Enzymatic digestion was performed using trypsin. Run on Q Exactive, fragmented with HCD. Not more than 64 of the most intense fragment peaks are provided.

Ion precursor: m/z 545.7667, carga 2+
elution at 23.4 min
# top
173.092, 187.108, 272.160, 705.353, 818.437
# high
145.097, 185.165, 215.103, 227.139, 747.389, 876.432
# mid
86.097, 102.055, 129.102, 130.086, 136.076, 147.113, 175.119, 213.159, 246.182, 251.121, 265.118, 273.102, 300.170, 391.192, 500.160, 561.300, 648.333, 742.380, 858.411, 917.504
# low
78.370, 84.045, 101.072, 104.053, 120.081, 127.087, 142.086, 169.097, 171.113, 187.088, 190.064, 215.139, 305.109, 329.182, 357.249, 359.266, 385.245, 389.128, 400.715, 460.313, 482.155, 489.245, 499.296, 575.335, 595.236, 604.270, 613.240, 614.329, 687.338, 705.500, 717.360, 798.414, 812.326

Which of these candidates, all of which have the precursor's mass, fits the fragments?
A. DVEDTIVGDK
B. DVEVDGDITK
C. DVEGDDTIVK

Answer: C
Matched ions (b and y): 4 for A, 4 for B and 8 for C.

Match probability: 99%
Marked peaks: 84.045 [imm E-18]; 86.097 [imm L/I]; 102.055 [imm E]; 129.102 [y1-18]; 130.086 [y1-17]; 147.113 [y1]; 187.108 [a2]; 215.103 [b2]; 246.182 [y2]; 359.266 [y3]; 389.128 [int. GDDT]; 460.313 [y4]; 575.335 [y5]; 747.389 [y7]; 876.432 [y8]
Probable co-eluting peptide: TAVIGSGISER/2 at m/z 545.30, with 173.092 [b2]; 175.119 [y1]; 272.160 [b3]; 385.245 [b4]; 391.192 [y3]; 561.300 [y5]; 648.333 [y6]; 705.353 [y7]; 818.437 [y8]; 917.504 [y9]